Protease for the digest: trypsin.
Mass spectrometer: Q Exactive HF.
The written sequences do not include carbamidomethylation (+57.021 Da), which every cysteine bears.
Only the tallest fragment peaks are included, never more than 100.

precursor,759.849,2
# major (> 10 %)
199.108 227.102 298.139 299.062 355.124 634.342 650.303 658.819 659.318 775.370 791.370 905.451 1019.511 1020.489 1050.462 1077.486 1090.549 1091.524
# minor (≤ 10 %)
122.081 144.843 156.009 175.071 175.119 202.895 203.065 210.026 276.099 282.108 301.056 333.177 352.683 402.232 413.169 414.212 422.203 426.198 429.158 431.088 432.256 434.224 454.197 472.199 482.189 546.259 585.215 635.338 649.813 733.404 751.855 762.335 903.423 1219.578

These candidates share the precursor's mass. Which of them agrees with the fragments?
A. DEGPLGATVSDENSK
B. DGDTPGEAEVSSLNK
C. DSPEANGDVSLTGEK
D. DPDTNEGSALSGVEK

Candidate C.

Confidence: high
Matched peaks:
ion	m/z
a2	175.07
b2	203.07
b3-H2O	282.11
PEA internal	298.14
y3	333.18
b4	429.16
y4	434.22
b5-H2O	482.19
y6	634.34
y13-H2O^2	649.81
y13-NH3^2	650.30
y13^2	658.82
y13^2 isotope	659.32
y7	733.40
y9	905.45
y10	1019.51
y11	1090.55
y12	1219.58